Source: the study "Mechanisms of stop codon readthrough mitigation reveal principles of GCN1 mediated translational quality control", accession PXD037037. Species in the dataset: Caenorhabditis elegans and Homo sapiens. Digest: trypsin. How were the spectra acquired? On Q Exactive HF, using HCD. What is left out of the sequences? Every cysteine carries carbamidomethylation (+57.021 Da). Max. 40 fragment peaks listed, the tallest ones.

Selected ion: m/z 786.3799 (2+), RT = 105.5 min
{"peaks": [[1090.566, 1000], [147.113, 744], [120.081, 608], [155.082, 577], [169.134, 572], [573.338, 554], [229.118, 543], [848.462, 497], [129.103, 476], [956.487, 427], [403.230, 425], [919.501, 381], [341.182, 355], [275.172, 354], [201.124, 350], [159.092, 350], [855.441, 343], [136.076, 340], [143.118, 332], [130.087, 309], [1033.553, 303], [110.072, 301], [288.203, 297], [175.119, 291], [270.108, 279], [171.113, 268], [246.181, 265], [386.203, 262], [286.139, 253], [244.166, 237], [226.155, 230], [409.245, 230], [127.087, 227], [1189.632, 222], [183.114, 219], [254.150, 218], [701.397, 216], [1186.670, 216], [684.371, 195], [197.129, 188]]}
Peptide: LDSNWTGNQFYVK [confident]
Modifications: none
Chemical formula: C72H102N18O22
Precursor error: +2.3 ppm
Intensity explained: 36%
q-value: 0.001
Protein match: Tripeptidyl-peptidase 2 (tpp-2, Q09541)
Protein positions: 1277-1289
Observed mass: 1570.745 Da
Matched peaks: 147.113 = y1+ | 246.181 = y2+ | 409.245 = y3+ | 684.371 = y5+ | 855.441 = y7+ | 956.487 = y8+ | 229.118 = b2+ | 129.103 = y1-H2O+ | 130.087 = y1-NH3+ | 201.124 = a2+ | 120.081 = imm F | 136.076 = imm Y | 159.092 = imm W